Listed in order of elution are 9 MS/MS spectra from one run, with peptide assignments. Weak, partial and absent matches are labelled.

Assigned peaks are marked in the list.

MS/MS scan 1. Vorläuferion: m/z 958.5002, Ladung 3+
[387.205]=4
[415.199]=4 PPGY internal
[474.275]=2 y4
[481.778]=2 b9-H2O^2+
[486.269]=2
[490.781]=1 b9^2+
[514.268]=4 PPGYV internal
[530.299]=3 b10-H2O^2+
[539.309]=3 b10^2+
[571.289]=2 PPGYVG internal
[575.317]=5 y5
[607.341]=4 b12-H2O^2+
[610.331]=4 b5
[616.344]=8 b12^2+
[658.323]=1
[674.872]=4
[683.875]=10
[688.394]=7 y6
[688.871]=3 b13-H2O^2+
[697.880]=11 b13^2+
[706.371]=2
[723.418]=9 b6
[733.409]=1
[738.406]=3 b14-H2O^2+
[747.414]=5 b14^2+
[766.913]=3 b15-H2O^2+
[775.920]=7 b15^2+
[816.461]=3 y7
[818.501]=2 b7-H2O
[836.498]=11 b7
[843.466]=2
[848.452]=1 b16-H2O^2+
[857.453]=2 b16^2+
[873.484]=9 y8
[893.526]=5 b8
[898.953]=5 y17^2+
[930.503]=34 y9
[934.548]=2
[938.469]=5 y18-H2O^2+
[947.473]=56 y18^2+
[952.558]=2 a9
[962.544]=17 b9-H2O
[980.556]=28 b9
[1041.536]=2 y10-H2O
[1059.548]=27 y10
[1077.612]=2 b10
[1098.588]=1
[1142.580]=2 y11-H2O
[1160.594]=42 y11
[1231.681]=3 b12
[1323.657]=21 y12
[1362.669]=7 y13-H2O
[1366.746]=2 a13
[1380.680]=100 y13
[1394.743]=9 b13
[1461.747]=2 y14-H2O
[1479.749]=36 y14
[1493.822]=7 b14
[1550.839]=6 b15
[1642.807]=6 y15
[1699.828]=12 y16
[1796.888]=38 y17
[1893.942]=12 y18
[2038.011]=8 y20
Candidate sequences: {"HTVSK[Carbamidomethyl]LIGSPPGYVGYTEGGQLTEAVR": 0.40, "H[Carbamidomethyl]TVSKLIGSPPGYVGYTEGGQLTEAVR": 0.20, "[Carbamidomethyl]-HTVSKLIGSPPGYVGYTEGGQLTEAVR": 0.15}

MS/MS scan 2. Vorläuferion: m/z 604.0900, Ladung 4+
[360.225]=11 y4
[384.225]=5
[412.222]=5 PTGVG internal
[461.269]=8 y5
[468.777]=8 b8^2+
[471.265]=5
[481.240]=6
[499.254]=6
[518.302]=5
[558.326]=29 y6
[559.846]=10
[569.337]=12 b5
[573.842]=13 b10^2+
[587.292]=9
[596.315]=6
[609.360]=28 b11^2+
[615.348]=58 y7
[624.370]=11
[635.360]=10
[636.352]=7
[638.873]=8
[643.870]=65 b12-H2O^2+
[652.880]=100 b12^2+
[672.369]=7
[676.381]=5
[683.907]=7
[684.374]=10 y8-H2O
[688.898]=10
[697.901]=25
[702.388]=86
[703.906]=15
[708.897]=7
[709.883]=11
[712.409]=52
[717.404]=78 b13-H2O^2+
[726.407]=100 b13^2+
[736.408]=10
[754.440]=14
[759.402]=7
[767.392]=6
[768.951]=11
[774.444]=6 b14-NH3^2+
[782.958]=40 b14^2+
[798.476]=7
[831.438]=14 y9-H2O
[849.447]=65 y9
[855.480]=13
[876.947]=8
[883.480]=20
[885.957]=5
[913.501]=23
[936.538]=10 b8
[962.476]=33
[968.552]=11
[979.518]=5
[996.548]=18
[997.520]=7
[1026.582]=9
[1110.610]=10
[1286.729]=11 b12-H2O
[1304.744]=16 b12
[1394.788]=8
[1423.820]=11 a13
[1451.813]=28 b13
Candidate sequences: {"VGLK[Carbamidomethyl]NPNRPIASFIFSGPTGVGK": 0.55, "[Carbamidomethyl]-VGLKNPNRPIASFIFSGPTGVGK": 0.15}

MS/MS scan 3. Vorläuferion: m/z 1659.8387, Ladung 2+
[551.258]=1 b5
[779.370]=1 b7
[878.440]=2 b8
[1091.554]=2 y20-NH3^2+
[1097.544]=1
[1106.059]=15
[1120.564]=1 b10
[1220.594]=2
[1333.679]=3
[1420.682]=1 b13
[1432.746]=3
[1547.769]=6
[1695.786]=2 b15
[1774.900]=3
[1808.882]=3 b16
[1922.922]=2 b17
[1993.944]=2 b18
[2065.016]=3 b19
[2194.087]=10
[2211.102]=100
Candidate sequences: {"LGEHNIDVLEGNEQFINAAKIITHPNFNGN": 0.90}

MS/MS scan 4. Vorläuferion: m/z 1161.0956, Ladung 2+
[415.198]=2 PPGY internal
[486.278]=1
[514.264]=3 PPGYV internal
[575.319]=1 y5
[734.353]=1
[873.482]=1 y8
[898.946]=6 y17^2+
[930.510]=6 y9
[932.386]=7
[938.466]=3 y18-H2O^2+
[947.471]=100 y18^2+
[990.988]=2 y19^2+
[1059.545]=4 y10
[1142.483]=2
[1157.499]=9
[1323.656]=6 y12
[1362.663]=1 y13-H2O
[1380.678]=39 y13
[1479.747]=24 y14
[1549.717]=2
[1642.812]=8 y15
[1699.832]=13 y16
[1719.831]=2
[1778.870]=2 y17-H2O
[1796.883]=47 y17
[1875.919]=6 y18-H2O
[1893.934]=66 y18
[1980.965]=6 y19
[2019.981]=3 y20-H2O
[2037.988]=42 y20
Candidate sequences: {"[Carbamidomethyl]-LIGSPPGYVGYTEGGQLTEAVR": 0.70}

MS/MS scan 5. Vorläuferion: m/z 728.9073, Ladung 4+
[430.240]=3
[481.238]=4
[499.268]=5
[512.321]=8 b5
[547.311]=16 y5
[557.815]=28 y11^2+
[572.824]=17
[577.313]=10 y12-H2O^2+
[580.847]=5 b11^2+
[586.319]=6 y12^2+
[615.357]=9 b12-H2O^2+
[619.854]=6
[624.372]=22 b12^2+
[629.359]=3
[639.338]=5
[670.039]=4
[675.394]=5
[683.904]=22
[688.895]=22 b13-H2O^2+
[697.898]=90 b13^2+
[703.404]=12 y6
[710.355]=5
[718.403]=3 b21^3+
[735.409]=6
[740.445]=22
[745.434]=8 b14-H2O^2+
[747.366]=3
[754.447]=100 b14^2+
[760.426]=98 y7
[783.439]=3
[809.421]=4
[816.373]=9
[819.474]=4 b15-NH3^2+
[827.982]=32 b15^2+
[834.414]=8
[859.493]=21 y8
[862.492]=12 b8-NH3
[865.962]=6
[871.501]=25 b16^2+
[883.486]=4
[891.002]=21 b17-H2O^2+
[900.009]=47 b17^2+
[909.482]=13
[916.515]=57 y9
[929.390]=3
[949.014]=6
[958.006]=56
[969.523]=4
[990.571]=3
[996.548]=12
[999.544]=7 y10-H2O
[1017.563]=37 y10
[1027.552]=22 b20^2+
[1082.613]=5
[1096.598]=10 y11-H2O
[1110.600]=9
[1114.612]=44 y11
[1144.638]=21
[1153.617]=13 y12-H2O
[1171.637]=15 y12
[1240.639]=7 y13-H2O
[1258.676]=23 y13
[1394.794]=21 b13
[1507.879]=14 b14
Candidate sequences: {"VGLKNPNRPIASFIFSGPTGVGK[Formyl]SELAK": 0.90}

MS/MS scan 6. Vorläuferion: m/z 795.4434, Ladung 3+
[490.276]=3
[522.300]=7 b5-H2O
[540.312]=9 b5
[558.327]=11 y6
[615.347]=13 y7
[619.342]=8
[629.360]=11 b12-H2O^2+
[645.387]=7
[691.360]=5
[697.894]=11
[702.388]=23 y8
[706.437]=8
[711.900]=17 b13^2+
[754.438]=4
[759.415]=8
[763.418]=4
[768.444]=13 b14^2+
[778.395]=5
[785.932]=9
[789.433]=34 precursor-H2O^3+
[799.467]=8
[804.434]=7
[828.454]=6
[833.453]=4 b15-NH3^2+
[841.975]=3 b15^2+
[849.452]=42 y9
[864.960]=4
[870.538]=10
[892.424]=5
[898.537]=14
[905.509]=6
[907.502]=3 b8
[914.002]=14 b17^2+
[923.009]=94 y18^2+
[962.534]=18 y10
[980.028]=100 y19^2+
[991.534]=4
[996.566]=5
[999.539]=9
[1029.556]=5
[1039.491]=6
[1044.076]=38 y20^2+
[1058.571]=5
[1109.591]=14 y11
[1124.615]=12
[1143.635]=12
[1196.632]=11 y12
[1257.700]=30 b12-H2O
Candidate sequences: {"[Formyl]-VGLKNPNRPIASFIFSGPTGVGK": 0.70}

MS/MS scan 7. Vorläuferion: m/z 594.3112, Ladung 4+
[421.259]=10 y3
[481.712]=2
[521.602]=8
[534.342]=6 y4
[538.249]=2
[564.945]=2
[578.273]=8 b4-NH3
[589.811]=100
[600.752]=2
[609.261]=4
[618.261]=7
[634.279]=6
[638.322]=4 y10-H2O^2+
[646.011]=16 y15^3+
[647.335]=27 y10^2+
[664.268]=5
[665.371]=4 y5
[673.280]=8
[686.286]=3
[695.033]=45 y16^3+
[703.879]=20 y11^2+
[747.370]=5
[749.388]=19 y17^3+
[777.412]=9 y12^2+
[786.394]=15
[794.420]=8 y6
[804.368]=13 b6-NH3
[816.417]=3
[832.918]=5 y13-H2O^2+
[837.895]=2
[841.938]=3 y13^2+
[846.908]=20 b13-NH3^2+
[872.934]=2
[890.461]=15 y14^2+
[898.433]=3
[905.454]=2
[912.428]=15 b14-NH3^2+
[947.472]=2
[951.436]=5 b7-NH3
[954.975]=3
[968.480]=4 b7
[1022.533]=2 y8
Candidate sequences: {"QYFRPEFLN[Deamidated]RLDEMIVFR": 0.90}

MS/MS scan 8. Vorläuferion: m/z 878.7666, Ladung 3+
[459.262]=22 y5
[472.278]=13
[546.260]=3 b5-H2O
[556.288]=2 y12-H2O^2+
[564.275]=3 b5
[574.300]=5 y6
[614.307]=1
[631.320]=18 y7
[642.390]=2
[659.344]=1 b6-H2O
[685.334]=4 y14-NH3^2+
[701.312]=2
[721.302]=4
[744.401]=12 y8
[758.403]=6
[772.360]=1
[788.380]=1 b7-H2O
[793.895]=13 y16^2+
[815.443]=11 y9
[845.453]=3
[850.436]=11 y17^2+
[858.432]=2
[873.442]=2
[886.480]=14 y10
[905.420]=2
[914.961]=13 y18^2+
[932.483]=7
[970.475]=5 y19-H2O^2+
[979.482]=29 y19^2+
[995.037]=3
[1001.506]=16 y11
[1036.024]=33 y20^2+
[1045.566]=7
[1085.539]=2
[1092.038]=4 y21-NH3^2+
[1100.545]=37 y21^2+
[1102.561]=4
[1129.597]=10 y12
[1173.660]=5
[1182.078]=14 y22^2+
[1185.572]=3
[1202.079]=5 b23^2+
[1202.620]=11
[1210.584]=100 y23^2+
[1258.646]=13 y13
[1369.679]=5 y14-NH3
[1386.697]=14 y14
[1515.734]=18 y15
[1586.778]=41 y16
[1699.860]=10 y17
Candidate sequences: {"TLGYELEEIAEQEKDAALGN[Deamidated]GGLGR": 0.90}

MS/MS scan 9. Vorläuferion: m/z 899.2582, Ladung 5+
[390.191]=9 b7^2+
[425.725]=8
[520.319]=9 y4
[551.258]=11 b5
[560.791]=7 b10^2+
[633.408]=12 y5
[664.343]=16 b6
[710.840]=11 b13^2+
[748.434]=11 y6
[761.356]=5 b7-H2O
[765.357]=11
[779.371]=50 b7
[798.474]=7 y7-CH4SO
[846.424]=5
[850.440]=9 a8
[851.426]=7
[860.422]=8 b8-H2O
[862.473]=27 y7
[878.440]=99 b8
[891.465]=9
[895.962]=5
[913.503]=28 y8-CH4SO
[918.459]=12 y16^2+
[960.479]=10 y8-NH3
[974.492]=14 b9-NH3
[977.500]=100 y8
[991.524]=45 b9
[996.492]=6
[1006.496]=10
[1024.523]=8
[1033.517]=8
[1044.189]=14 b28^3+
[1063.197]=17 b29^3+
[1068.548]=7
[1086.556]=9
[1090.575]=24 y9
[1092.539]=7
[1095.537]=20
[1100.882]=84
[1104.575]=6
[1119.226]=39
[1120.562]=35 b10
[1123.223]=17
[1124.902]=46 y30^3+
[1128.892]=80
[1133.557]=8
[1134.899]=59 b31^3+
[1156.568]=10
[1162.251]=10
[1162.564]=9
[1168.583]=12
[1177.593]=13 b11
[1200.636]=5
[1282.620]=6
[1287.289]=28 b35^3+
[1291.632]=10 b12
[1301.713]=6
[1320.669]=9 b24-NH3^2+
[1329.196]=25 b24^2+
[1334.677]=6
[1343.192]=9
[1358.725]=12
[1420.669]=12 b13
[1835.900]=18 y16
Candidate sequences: {"LGEHNIDVLEGNEQFINAAKIITHPNFN[Deamidated]GNTLDNDIM[Oxidation]LIK": 0.55, "LGEHNIDVLEGNEQFINAAKIITHPN[Deamidated]FNGNTLDNDIM[Oxidation]LIK": 0.20, "LGEHNIDVLEGNEQFINAAKIITHPNFNGN[Deamidated]TLDNDIM[Oxidation]LIK": 0.10}

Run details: The sample was obtained from Arabidopsis thaliana. In vivo substrate trapping of the chloroplast chaperone CLPC1 in Arabidopsis thaliana. Rosette leaf extracts from plants expressing STREPII-tagged CLPC1 wild type or a Walker B trap mutant were affinity purified and analysed by gel-slice LC-MS/MS to find enriched interactors. The sample: material: rosette leaf, StrepTactin affinity eluate. Cleavage enzyme: trypsin. MS/MS acquired on Q Exactive.